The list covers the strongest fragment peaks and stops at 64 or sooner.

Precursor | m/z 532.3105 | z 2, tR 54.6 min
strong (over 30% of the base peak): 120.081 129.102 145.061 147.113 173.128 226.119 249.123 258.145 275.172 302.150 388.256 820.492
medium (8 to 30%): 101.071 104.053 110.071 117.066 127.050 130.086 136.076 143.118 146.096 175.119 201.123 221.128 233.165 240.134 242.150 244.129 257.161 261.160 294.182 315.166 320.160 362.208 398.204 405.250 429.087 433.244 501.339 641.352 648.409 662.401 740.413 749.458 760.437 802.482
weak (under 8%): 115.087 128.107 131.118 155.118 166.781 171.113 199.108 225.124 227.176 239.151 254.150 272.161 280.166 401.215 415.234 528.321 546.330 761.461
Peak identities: 147.113: y1 +K, 275.172: y2 +Q, 388.256: y3 +L, 501.339: y4 +I, 648.409: y5 +F, 749.458: y6 +T, 820.492: y7 +A, 145.061: b1 +[+43.0058]-T, 244.129: b2 +V, 315.166: b3 +A, 129.102: y1-18, 130.086: y1-17, 257.161: y2-18, 258.145: y2-17, 802.482: y7-18, 226.119: b2-18, 398.204: b4-18, 117.066: a1, 143.118: VA-28 internal, 171.113: VA internal, 221.128: TF-28 internal, 227.176: IL internal, 233.165: FI-28 internal, 242.150: LQ internal, 249.123: TF internal, 254.150: VAT-18 internal, 261.160: FI internal, 272.161: VAT internal, 302.150: ATF-18 internal, 320.160: ATF internal, 362.208: TFI internal, 433.244: ATFI internal, 101.071: Imm-Q, 120.081: Imm-F
Proposed peptide: [+43.0058]-TVATFILQK, 0.99
Elemental formula: C49H82N12O14
Mass error: -0.8 ppm
Share of listed intensity explained: 69%
Protein: CCR4-NOT transcription complex subunit 9 (CNOT9, Q92600)
Species: Homo sapiens
Precursor neutral mass: 1062.606 Da

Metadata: The sample analysed here came from Homo sapiens. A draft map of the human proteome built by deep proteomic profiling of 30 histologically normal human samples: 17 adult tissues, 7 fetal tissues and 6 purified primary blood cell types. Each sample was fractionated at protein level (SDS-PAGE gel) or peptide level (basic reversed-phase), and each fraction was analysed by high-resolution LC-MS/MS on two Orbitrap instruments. Conditions of this sample: clinical group: histologically normal; time: adult; material: CD4+ T cells; extract: basic reversed-phase peptide fractionation; method: basic reversed-phase fractionation, LTQ Orbitrap Velos; fraction: 13. Proteins were proteolysed with trypsin. Acquired with HCD fragmentation.